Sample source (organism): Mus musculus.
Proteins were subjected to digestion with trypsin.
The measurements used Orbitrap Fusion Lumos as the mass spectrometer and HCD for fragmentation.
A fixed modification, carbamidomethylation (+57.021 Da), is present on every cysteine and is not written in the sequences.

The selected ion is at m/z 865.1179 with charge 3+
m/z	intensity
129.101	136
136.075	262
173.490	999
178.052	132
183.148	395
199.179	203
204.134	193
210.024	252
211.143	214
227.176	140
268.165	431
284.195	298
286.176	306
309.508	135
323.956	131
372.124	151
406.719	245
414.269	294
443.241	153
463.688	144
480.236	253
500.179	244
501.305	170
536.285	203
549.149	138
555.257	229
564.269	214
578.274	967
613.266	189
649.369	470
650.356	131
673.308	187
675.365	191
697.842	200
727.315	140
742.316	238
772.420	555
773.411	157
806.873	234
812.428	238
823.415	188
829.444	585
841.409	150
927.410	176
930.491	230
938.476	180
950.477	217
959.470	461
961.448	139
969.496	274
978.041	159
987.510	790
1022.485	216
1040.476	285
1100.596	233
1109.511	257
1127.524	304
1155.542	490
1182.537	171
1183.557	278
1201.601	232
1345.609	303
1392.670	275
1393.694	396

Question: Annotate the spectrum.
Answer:
mz,ion
204.134,y2 +GK
414.269,y4 +PL
501.305,y5 +S
675.365,y7 +SS
772.420,y8 +P
829.444,y9 +G
930.491,y10 +T
987.510,y11 +G
1100.596,y12 +L
727.315,b7
927.410,b9 +EA
1040.476,b10 +I
1127.524,b11 +S
129.101,y1-H2O
812.428,y9-NH3
406.719,y9-NH3²⁺
969.496,y11-H2O
1022.485,b10-H2O
1109.511,b11-H2O
268.165,int(PLG)

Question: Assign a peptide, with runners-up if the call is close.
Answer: SPSTPQEEAISPLGVLGTGPSSSPLGK (confidence 99%)
Further peaks fit a co-eluting peptide: HGLEVIYM[Oxidation]IEPIDEYCVQQLK (3+), giving b5 536.285, b6 649.369, y7 938.476, b8 959.470